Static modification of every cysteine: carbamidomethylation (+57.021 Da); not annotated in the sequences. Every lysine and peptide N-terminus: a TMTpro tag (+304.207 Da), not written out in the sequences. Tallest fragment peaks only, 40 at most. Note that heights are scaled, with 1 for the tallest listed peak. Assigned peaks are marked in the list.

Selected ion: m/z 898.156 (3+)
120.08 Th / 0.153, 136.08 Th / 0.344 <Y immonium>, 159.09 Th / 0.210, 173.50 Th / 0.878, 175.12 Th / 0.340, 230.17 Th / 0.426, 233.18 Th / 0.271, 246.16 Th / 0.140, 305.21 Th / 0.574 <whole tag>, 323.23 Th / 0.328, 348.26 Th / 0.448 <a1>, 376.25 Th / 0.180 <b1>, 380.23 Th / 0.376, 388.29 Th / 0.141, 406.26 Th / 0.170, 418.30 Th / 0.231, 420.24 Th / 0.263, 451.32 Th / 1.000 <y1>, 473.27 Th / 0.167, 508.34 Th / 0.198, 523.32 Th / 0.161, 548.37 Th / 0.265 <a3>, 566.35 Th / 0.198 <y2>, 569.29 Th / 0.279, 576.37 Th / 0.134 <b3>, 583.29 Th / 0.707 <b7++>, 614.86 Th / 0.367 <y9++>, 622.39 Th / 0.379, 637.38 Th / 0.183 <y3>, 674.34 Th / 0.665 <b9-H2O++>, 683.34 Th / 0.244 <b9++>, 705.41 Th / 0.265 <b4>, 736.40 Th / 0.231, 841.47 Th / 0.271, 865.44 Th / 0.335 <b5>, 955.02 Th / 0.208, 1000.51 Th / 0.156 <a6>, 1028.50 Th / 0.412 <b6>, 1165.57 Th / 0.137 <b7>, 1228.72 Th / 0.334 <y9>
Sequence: ALSECYHLSVPPAVNLADK (99%)
Mods: only the fixed ones | Theoretical neutral mass: 2691.4551 Da | Bond coverage: 11 of 18 | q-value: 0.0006 | Precursor neutral mass: 2691.446 Da

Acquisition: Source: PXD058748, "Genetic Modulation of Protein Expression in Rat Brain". The sample is from Rattus norvegicus. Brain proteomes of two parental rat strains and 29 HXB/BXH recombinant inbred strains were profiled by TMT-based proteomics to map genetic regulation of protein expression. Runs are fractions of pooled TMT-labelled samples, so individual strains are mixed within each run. Recorded for this sample: material: whole brain. Digestion of the proteins employed trypsin. These are HCD spectra acquired on Orbitrap Fusion.